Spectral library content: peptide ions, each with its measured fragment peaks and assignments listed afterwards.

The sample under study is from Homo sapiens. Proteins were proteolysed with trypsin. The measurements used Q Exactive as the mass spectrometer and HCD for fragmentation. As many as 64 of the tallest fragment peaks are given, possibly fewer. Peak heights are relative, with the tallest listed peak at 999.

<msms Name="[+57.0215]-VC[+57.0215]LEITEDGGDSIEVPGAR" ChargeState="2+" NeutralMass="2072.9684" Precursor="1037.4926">
<mz>120.081 127.086 129.102 133.043 138.055 143.118 155.081 174.124 175.118 204.087 215.139 226.119 226.154 243.079 243.135 246.128 254.151 272.108 274.122 289.133 303.177 317.128 339.203 383.203 385.190 400.231 403.166 430.212 499.299 514.232 531.261 542.231 559.255 628.344 644.346 672.340 741.422 755.379 756.372 773.384 828.455 884.416 943.477 999.440 1000.495 1017.445 1057.528 1172.556 1283.582 1301.594 1303.587 1315.537 1333.536 1385.614 1402.646 1428.615 1497.696 1515.732 1644.776 1645.758 1646.738 1757.847</mz>
<intensity>32 47 539 50 22 33 10 184 74 14 10 206 22 16 31 27 14 14 26 185 27 484 185 45 11 999 75 236 159 38 41 12 552 113 26 111 15 48 11 37 102 27 25 12 32 31 140 135 26 93 13 11 11 12 285 10 10 103 88 67 39 68</intensity>
<assignment>"" "int(PG-CO)" "a1" "immonium C(cam)" "" "" "int(PG)" "" "y1" "" "int(IT)" "int(PGA)" "" "" "int(LE)" "int(C[+57.0215]L-CO)" "int(VPG)" "" "int(C[+57.0215]L)" "a2" "y3" "b2" "" "y4-NH3" "" "y4" "int(C[+57.0215]LE)" "b3" "y5" "" "a4" "" "b4" "y6" "a5" "b5" "y7" "b6-H2O" "" "b6" "y8" "b7-H2O" "y9" "b8-H2O" "y10" "b8" "y11" "y12" "y13-H2O" "y13" "" "b12-H2O" "" "y14-NH3" "y14" "b13-H2O" "y15-H2O" "y15" "y16" "" "" "y17"</assignment>
</msms>
Assignment confidence: 0.85